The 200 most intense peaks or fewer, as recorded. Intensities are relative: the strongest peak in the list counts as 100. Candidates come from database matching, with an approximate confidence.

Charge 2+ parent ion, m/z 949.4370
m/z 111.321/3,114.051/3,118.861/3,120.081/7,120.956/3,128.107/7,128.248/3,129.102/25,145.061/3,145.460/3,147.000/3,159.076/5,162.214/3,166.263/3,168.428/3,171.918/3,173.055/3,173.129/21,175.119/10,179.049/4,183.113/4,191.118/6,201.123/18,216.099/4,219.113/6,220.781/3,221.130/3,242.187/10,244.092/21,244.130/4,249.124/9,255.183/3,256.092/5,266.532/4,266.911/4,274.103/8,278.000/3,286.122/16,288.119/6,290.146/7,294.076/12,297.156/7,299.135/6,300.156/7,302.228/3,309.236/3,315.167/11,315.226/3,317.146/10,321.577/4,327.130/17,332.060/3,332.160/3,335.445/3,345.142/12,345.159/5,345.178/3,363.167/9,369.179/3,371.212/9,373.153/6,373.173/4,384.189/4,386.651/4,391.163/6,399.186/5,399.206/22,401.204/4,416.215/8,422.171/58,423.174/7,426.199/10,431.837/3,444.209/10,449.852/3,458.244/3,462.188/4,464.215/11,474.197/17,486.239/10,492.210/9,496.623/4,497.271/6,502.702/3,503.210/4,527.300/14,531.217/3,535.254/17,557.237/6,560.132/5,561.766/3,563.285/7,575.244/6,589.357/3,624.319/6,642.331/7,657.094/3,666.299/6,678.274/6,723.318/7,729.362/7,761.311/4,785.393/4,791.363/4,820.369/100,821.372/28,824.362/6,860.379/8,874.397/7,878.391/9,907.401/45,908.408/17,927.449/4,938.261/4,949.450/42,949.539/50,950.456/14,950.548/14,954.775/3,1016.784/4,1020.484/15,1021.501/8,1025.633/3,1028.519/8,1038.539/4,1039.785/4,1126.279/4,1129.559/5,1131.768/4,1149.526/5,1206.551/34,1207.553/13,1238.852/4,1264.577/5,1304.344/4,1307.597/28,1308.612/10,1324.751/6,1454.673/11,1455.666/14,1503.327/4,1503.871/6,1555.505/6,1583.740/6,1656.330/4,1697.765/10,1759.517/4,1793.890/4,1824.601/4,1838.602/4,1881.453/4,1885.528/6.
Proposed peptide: VTN[Deamidated]GAFTGEISPGMIKDC[Carbamidomethyl]
Assignment confidence: high
Molecular formula: C80H128N20O29S2; Theoretical neutral mass: 1896.8598 Da; Precursor error: -0.2 ppm; Matched intensity: 54%; Bonds covered: 15 of 17; Protein match: Triosephosphate isomerase (TPI1, P60174); Protein positions: 70-87; Taxon: Homo sapiens; Neutral mass: 1896.859 Da
Interpreted peaks: Imm-F (120.081), N[Deamidated]G-CO internal (145.061), TG internal (159.076), N[Deamidated]G internal (173.055), a2 (173.129), y1 (179.049), b2-H2O (183.113), AF-CO internal (191.118), b2 (201.123), AF internal (219.113), FT-CO internal (221.130), IK internal (242.187), N[Deamidated]GA internal (244.092), KD internal (244.130), FT internal (249.124), TN[Deamidated]G-H2O internal (256.092), TN[Deamidated]G internal (274.103), PGM internal (286.122), TGE internal (288.119), y2 (294.076), GEI internal (300.156), TN[Deamidated]GA internal (345.142), a4 (345.178), SPGM internal (373.153), b4 (373.173), N[Deamidated]GAF internal (391.163), PGMI internal (399.206), TGEI internal (401.204), a5 (416.215), y3 (422.171), y3 isotope (423.174), b5-H2O (426.199), b5 (444.209), PGMIK internal (527.300), y4 (535.254), PGMIKD internal (642.331), y5 (666.299), y6 (723.318), y7 (820.369), y7 isotope (821.372), b9-H2O (860.379), b9 (878.391), y8 (907.401), y8 isotope (908.408), y9 (1020.484), y10 (1149.526), y11 (1206.551), y11 isotope (1207.553), y12 (1307.597), y12 isotope (1308.612), y13 (1454.673), y13 isotope (1455.666), y16 (1697.765)

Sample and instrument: Sample species: Homo sapiens. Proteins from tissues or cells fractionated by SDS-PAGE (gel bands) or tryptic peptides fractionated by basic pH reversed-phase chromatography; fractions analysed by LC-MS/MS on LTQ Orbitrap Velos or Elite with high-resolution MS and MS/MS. Dissociation method: HCD.